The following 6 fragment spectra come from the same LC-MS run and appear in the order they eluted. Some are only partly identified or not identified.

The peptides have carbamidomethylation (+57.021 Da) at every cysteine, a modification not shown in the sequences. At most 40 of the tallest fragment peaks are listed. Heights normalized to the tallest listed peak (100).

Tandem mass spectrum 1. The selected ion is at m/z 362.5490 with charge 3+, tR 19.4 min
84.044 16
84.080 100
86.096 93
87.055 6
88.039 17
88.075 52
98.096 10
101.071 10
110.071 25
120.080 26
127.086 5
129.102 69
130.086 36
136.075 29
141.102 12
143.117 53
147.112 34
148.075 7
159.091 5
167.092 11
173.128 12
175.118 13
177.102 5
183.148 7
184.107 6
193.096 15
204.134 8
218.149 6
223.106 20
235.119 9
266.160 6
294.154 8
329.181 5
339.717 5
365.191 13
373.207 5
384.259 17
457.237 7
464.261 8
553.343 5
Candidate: KVVGLDQQAK - high
Mass error: +1.0 ppm | Measured neutral mass: 1084.625 Da
Peak labels:
ion	m/z
y1	147.112
y2	218.149
b4	384.259
y1-H2O	129.102
y1-NH3	130.086
y3-NH3	329.181
y4-NH3	457.237
immonium Q-NH3	84.044
immonium K-NH3	84.080
immonium L/I	86.096
immonium D	88.039
immonium Q	101.071

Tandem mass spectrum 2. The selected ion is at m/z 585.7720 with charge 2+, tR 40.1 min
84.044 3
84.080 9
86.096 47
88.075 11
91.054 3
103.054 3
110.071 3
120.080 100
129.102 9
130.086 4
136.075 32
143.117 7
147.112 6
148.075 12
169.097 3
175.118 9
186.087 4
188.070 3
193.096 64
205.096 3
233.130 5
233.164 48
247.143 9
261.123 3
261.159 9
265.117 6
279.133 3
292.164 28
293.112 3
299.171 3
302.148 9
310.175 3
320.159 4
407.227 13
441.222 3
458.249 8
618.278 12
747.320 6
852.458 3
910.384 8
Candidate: FLYECPWR - very high
Mass error: -2.9 ppm | Measured neutral mass: 1169.529 Da
Peak labels:
ion	m/z
y1	175.118
y3	458.249
y4	618.278
y5	747.320
y6	910.384
b2	261.159
y3-NH3	441.222
a2	233.164
int. YE-CO	265.117
int. YE	293.112
immonium E-H2O	84.044
immonium L/I	86.096
immonium F	120.080
immonium Y	136.075

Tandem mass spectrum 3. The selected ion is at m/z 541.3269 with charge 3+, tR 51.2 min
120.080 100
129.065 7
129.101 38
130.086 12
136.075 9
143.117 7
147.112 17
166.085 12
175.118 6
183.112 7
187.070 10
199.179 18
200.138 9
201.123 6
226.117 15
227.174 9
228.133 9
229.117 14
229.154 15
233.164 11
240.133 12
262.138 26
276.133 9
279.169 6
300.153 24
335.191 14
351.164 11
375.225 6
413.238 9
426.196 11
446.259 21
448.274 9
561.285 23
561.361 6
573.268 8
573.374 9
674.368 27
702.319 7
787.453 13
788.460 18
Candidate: KFLIAFNINLLSTK - moderate; KFLLAFNINLLSTK - very low
Measured neutral mass: 1620.959 Da
Peak labels (top candidate):
ion	m/z
y1	147.112
y3	335.191
y4	448.274
y5	561.361
b5	573.374
y1-H2O	129.101
y1-NH3	130.086
immonium F	120.080

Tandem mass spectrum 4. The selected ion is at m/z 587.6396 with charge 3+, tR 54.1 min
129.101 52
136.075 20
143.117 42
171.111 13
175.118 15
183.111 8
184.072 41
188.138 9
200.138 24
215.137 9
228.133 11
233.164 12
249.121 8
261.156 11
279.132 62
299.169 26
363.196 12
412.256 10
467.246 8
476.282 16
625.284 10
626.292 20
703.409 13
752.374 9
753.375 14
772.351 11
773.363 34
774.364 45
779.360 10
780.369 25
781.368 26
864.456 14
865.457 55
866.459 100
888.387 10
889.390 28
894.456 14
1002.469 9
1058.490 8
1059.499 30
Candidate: unknown
Measured neutral mass: 1759.897 Da

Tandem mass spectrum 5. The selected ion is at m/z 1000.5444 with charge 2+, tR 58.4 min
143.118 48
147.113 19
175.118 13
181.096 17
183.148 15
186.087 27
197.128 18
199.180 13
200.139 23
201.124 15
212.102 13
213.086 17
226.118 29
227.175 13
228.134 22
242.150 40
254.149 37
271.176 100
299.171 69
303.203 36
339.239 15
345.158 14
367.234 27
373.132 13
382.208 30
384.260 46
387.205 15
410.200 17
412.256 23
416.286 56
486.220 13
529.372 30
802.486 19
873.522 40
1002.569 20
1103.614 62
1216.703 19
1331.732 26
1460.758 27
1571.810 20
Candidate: AGGILQEDITEACLILGVK - very high
Mass error: +4.1 ppm | Measured neutral mass: 1999.074 Da
Peak labels:
ion	m/z
y1	147.113
y3	303.203
y4	416.286
y5	529.372
y7	802.486
y8	873.522
y9	1002.569
y10	1103.614
y11	1216.703
y12	1331.732
y13	1460.758
b3	186.087
b4	299.171
b5	412.256
y14-NH3	1571.810
a4	271.176
a5	384.260
int. IL-CO	199.180
int. IL	227.175
int. GGI	228.134
int. LQ	242.150
int. ACL	345.158
int. CLI	387.205
int. LQED	486.220

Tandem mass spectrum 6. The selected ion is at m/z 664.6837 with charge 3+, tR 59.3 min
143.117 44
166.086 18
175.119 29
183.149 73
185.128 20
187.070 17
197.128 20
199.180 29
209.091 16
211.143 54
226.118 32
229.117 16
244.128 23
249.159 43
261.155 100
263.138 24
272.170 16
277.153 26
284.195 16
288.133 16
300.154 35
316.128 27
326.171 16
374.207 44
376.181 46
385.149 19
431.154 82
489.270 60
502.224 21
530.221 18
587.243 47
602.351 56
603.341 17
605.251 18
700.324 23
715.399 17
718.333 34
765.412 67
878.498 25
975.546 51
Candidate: EGFDVGIIADPLYILDNK - very high
Mass error: +2.1 ppm | Measured neutral mass: 1991.029 Da
Peak labels:
ion	m/z
y2	261.155
y3	376.181
y4	489.270
y5	602.351
y6	765.412
y7	878.498
y8	975.546
b2	187.070
b6	605.251
b7	718.333
y2-NH3	244.128
y6-H2O(2+)	374.207
b3-H2O	316.128
b4-H2O	431.154
b5-H2O	530.221
b6-H2O	587.243
b7-H2O	700.324
int. PL-CO	183.149
int. IA	185.128
int. PL	211.143
int. LD	229.117
int. LY-CO	249.159
int. LY	277.153
int. GII	284.195
int. IAD	300.154
int. DPL	326.171
int. PLYILD	715.399

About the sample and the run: The sample: genotype: wild type. The sample was digested using trypsin. Fragmentation method: HCD.